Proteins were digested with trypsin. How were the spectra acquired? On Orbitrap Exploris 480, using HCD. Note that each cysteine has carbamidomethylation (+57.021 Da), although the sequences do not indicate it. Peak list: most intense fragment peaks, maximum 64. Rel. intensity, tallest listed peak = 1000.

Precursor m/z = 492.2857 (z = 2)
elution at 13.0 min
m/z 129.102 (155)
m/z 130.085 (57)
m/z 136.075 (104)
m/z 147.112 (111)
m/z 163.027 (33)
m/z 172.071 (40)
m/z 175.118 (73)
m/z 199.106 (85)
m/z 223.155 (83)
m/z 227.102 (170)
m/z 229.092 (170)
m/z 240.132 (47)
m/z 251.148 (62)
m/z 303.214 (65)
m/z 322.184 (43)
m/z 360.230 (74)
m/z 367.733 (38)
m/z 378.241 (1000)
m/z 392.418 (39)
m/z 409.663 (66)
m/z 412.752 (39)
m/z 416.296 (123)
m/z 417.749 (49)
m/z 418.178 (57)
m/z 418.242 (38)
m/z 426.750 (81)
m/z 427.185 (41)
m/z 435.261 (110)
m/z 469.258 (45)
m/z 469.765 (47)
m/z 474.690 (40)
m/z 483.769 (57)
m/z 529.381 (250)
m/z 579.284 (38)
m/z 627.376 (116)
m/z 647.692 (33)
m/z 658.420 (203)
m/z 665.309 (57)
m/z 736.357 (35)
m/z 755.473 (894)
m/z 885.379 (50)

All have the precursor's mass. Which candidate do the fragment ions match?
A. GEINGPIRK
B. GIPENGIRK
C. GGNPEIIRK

Selected: C, GGNPEIIRK.

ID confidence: 0.99
Annotation:
m/z 129.102: y1-H2O
m/z 130.085: y1-NH3
m/z 147.112: y1
m/z 172.071: internal-GN
m/z 199.106: internal-PE-CO
m/z 227.102: internal-PE
m/z 229.092: b3
m/z 303.214: y2
m/z 378.241: y6++
m/z 416.296: y3
m/z 426.750: y7-NH3++
m/z 435.261: y7++
m/z 483.769: p-NH3++
m/z 529.381: y4
m/z 658.420: y5
m/z 755.473: y6